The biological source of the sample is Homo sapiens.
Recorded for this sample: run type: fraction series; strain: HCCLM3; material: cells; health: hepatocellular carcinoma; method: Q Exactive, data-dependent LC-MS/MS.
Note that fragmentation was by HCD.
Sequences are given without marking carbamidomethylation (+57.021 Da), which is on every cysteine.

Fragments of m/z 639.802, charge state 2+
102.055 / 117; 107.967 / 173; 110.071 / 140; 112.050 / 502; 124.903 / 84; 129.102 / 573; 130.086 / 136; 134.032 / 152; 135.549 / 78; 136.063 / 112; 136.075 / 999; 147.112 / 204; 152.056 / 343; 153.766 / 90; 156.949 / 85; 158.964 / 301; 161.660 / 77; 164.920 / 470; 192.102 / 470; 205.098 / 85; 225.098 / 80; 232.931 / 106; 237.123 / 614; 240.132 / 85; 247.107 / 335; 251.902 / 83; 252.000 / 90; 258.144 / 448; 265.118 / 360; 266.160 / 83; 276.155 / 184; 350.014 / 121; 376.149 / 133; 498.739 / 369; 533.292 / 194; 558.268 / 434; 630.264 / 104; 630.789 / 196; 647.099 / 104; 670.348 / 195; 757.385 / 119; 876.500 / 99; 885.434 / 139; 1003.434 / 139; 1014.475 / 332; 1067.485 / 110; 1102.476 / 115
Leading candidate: YTEQSHKEEK
Posterior probability: 99%
Mods: none
Formula: C54H83N15O21
Calculated monoisotopic mass: 1277.5888 Da
Bond coverage: 8 of 9
Protein match: Centromere/kinetochore protein zw10 homolog (ZW10, O43264)
Protein's organism: Homo sapiens
Observed mass: 1277.589 Da
Residues whose order the peaks leave open: K7-E8
Fragment assignments: Imm-E = 102.055 | Imm-H = 110.071 | y1-H2O = 129.102 | y1-NH3 = 130.086 | Imm-Y = 136.075 | y1 = 147.112 | internal SH = 225.098 | a2 = 237.123 | b2-H2O = 247.107 | y2-H2O = 258.144 | b2 = 265.118 | internal HK = 266.160 | y2 = 276.155 | b3-H2O = 376.149 | y8-H2O^2 = 498.739 | y4 = 533.292 | y9^2 = 558.268 | precursor-H2O^2 = 630.789 | y5 = 670.348 | y6 = 757.385 | y7 = 885.434 | b8 = 1003.434 | y8 = 1014.475